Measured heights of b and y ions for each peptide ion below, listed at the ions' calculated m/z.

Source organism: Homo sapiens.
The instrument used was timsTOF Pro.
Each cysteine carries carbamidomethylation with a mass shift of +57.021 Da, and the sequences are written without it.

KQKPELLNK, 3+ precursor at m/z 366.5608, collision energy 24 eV
257.161 37 b2
261.156 100 y2
357.213 66 y6^2
362.721 64 b6^2
374.240 36 y3
385.256 10 b3
487.324 32 y4
611.351 52 b5
713.419 50 y6

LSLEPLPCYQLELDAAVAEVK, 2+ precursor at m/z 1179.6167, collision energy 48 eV
375.224 40 y3
443.250 78 b4
446.261 69 y4
540.303 23 b5
545.329 48 y5
616.366 52 y6
653.387 100 b6
687.404 44 y7
750.440 35 b7
910.470 28 b8
915.515 56 y9
1044.557 13 y10
1671.830 11 b14

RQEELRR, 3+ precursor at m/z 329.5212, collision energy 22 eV
285.167 56 b2
287.177 64 y4^2
351.698 82 y5^2
406.722 58 b6^2
414.210 31 b3
415.728 100 y6^2
543.252 71 b4
573.347 60 y4
656.336 63 b5
702.389 49 y5

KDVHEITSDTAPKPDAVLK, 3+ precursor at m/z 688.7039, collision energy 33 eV
260.197 84 y2
430.302 40 y4
434.269 73 y8^2
469.787 32 y9^2
480.257 43 b4
513.249 73 b9^2
520.311 62 y10^2
563.772 55 b10^2
577.824 33 y11^2
599.291 57 b11^2
609.299 61 b5
642.382 79 y6
647.817 83 b12^2
711.865 93 b13^2
722.383 66 b6
728.406 63 y14^2
792.928 70 y15^2
823.431 41 b7
853.423 24 b16^2
861.457 61 y16^2
867.530 27 y8
902.957 100 b17^2
959.499 13 b18^2
968.505 24 y18^2
1025.490 13 b9
1039.615 13 y10
1126.537 41 b10
1197.575 27 b11
1294.627 66 b12